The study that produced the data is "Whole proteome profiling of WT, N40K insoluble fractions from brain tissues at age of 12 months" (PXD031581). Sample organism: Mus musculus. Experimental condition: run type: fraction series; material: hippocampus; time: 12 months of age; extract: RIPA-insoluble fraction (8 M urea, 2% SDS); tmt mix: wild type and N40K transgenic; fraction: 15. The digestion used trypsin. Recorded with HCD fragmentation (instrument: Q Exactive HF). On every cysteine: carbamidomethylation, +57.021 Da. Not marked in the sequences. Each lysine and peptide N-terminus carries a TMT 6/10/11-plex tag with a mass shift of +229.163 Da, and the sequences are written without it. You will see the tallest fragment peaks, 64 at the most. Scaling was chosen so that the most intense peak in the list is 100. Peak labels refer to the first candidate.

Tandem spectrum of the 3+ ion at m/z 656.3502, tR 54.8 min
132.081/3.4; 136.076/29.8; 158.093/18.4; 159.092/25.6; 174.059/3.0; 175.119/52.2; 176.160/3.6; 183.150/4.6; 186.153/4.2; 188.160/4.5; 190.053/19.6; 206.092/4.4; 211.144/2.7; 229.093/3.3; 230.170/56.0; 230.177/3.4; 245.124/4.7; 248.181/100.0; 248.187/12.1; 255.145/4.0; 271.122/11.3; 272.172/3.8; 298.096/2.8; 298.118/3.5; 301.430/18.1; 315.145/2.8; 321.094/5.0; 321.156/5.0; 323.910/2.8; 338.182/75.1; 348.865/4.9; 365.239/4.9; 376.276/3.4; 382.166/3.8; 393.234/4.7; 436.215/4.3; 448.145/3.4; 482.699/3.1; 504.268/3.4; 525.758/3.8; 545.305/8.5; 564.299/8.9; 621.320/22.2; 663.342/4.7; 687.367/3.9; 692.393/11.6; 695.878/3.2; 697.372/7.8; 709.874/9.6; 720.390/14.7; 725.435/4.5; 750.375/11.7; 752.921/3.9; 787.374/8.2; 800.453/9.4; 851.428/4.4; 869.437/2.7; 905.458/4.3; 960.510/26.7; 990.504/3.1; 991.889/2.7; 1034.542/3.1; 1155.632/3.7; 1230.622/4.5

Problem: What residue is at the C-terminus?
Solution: R, that is, arginine.

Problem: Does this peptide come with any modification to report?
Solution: No.

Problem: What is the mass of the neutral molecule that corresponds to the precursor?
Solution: Using (m/z − 1.00728) × 3, the mass is 1966.029 Da.

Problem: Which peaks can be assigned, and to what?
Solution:
| m/z | ion |
|---|---|
| 175.12 | y1 +R |
| 436.22 | y4 +SSS |
| 663.34 | y6 +NL |
| 750.38 | y7 +S |
| 960.51 | y9 +PL |
| 393.23 | b1 +Y |
| 564.30 | b3 +NG |
| 621.32 | b4 +G |
| 720.39 | b5 +V |
| 851.43 | b6 +M |
| 504.27 | b7^2+ +R |
| 709.87 | b11^2+ |
| 158.09 | y1-NH3 |
| 245.12 | y2-NH3 |
| 1230.62 | y11-NH3 |
| 990.50 | b7-NH3 |
| 365.24 | a1 |
| 692.39 | a5 |
| 229.09 | NGG internal |
| 136.08 | imm Y |
| 230.17 | intact tag |

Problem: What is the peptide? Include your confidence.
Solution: YNGGVMRPLSNLSSSR, probability 0.99